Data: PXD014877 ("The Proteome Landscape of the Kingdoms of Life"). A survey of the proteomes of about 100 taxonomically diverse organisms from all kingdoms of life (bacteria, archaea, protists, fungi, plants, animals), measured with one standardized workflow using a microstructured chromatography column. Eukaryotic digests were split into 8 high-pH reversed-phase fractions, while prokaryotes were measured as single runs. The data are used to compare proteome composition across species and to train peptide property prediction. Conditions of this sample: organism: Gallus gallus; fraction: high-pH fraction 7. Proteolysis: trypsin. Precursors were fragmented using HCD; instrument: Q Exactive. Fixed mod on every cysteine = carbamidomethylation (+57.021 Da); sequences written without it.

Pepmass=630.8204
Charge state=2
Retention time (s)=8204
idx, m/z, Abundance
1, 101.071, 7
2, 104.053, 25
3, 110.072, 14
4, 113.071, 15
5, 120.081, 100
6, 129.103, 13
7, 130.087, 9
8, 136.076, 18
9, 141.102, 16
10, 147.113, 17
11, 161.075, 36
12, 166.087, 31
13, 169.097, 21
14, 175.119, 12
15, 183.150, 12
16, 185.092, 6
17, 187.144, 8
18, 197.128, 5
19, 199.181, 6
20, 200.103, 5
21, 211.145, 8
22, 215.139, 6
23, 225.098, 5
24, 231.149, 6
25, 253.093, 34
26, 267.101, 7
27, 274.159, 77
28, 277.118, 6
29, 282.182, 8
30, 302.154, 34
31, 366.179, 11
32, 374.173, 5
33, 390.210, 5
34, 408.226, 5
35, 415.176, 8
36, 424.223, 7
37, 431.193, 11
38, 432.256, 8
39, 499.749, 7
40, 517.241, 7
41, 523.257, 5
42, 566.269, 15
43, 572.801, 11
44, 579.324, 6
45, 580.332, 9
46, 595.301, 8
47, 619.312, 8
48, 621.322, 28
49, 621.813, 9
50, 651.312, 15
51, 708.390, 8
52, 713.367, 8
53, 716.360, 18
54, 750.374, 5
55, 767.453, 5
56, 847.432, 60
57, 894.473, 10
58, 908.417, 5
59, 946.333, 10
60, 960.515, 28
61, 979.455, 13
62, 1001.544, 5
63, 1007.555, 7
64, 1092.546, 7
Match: APLADLYHLTM(ox)
Estimated probability: 0.75
Precursor neutral mass: 1259.626 Da
Assignments: {"104.053": "M immonium", "169.097": "b2", "136.076": "Y immonium", "141.102": "a2", "110.072": "H immonium", "979.455": "y8", "621.813": "p-H2O++", "595.301": "y10++", "282.182": "b3", "267.101": "y2", "517.241": "y4", "1092.546": "y9", "908.417": "y7"}